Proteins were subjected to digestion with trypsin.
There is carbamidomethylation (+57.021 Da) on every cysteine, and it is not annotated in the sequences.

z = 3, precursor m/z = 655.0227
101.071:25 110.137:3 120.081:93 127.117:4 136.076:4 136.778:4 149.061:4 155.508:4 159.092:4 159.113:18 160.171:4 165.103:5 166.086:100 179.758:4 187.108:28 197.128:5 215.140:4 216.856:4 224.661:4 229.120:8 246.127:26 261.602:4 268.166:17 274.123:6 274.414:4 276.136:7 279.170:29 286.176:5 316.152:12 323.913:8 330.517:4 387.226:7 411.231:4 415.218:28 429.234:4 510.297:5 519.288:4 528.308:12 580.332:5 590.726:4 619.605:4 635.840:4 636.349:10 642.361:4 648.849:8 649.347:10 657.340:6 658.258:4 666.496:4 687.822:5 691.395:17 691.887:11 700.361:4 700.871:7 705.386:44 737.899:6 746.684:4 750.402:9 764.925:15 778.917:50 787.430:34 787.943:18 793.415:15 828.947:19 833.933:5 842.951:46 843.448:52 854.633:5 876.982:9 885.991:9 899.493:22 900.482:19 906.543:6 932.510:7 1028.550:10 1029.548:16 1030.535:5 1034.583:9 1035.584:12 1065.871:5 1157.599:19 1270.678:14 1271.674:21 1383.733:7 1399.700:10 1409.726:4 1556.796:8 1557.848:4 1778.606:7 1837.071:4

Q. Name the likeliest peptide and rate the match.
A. VSVEIEKPREELFQLF
Posterior probability: 99%

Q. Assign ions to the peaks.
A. 166.086 = y1 | 279.170 = y2 | 187.108 = b2 | 286.176 = b3 | 415.218 = b4 | 528.308 = b5 | 657.340 = b6 | 648.849 = b11^2 | 705.386 = b12^2 | 778.917 = b13^2 | 842.951 = b14^2 | 899.493 = b15^2 | 268.166 = b3-H2O | 510.297 = b5-H2O | 159.113 = a2 | 387.226 = a4 | 649.347 = parent-NH3^3 | 229.120 = internal-VE | 276.136 = internal-FQ | 316.152 = internal-SVE | 429.234 = internal-SVEI | 101.071 = immonium Q | 120.081 = immonium F | 843.448 = b14^2+i

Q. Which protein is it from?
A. Ketohexokinase (Khk, P97328), residues 168 to 183.

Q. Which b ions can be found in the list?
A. b2, b3, b4, b5, b6, b11, b12, b13, b14 and b15.